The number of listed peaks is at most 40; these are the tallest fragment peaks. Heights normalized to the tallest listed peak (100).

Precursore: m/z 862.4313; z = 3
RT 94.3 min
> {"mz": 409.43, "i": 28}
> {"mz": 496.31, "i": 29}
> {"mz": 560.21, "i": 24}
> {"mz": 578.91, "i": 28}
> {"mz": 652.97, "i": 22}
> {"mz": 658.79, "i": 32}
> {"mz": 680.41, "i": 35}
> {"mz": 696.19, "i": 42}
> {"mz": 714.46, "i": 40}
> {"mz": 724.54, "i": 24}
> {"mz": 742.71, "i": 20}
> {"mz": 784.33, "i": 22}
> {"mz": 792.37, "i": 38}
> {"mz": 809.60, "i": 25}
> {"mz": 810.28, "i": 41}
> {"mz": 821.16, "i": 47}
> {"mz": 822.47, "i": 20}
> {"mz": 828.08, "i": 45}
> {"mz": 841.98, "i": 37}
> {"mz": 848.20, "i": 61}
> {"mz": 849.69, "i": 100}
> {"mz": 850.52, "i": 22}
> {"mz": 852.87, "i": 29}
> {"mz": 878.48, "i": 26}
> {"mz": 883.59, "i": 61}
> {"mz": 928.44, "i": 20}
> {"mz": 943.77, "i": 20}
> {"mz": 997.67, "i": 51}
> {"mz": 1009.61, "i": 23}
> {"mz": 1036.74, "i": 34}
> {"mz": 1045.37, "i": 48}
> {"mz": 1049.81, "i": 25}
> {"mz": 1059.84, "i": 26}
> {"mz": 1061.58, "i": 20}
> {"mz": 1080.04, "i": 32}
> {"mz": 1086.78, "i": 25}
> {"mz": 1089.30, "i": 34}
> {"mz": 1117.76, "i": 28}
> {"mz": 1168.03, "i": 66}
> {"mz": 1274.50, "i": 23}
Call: VLTQ[Deamidated]IGTSIQDFIEAEDDLSSFR
Estimated confidence: outside chance
Other candidates: VLTQIGTSIQ[Deamidated]DFIEAEDDLSSFR, outside chance; VLTQIGTSIQDFIEAEDDLSSFR isolated at M+1, outside chance
Assignments under the best match: [(1045.37, "b19++"), (714.46, "b7"), (1089.30, "b20++"), (1036.74, "b19-H2O++"), (1080.04, "b20-H2O++"), (496.31, "y4"), (409.43, "y3"), (809.60, "b15++"), (724.54, "y6"), (652.97, "b12++"), (784.33, "b8-NH3"), (822.47, "y7-NH3")]

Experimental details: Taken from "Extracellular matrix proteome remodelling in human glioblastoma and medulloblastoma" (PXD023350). The biological material was derived from Homo sapiens. Conditions of this sample: material: brain tissue; extract: decellularized extracellular matrix. The proteins underwent trypsin digestion. The instrument in this experiment was LTQ Orbitrap Velos; ions were fragmented by CID. Expect fragment mass errors of up to 0.5 m/z.